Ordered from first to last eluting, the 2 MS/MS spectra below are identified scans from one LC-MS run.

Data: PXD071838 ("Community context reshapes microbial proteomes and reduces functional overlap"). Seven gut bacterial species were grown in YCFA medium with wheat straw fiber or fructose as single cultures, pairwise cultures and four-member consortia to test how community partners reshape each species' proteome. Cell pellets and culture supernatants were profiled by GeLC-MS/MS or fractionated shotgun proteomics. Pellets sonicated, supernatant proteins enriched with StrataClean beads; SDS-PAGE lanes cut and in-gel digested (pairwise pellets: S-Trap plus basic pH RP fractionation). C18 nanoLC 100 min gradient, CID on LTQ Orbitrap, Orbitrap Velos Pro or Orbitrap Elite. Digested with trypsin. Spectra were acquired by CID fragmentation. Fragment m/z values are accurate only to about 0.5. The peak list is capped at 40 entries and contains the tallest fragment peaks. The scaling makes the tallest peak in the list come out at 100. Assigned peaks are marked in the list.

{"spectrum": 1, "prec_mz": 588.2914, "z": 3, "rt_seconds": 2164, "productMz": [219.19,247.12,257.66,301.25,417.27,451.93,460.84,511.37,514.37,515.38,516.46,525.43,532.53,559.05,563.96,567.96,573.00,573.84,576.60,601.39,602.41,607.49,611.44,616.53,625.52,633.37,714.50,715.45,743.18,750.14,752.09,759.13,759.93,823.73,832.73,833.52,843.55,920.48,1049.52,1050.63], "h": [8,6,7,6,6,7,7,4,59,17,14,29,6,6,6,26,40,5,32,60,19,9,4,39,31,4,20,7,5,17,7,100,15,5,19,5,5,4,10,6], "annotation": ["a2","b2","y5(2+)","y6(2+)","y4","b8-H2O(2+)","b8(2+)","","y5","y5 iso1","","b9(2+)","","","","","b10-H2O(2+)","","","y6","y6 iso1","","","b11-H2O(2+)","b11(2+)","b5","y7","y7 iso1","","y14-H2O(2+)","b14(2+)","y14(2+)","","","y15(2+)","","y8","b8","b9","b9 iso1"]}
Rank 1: VFTREN(+0.98)GDELSPGVNK
Confidence in the match: 90%
Could also be: nothing close

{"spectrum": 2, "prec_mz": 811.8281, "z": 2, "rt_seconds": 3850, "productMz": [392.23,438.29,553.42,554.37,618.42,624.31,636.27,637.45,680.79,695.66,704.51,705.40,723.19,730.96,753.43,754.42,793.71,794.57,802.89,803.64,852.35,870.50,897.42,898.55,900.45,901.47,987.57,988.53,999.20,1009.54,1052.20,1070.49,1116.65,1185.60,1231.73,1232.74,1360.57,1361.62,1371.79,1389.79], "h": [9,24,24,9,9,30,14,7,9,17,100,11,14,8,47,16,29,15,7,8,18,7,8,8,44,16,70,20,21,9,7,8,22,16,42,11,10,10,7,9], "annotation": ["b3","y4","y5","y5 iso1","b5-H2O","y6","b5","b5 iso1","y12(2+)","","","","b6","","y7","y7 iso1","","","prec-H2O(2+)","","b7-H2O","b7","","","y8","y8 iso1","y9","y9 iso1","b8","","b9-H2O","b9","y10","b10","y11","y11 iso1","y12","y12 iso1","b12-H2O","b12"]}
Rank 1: N(+0.98)FEDESFEAN(+0.98)GFSK
Confidence in the match: 99%
Could also be: nothing close